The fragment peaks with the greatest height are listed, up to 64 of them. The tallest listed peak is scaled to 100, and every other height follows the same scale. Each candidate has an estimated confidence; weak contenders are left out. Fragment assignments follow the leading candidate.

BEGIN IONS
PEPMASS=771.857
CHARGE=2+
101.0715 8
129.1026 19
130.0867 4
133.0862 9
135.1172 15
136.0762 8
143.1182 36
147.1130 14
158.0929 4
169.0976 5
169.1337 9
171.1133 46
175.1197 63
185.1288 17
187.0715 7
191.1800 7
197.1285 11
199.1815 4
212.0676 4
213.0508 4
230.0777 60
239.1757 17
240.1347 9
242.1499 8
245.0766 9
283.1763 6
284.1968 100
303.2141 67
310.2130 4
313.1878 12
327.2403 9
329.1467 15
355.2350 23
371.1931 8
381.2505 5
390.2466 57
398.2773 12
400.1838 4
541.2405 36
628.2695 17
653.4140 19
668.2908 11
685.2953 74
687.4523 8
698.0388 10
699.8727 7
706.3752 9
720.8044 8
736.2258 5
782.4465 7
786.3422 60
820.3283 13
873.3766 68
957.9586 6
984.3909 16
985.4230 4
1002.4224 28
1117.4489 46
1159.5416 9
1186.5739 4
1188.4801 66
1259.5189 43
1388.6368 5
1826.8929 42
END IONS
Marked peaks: 143.12 = a2, 158.09 = y1-NH3, 171.11 = b2, 175.12 = y1, 185.13 = internal LA, 187.07 = internal AD, 245.08 = internal DE, 284.20 = b3, 303.21 = y2, 327.24 = a4, 355.24 = b4, 371.19 = internal LAAD, 390.25 = y3, 541.24 = y4, 628.27 = y5, 685.30 = y6, 786.34 = y7, 873.38 = y8, 1002.42 = y9, 1117.45 = y10, 1188.48 = y11, 1259.52 = y12
Top candidate: GLLAADESTGSC[Trioxidation]SKR
Chance of being right: 90%
Next best: -
Modifications: trioxidation on C12 | Monoisotopic mass: 1541.6992 Da | Backbone bonds with an ion: 13 of 14

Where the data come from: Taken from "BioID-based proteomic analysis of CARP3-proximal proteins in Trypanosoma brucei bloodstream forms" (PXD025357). The sample was taken from Trypanosoma brucei. Recorded for this sample: material: cells; time: bloodstream form. The digestion used trypsin. Recorded on Q Exactive. Processing: isotope clusters collapsed and converted to charge 1; other peaks left as measured.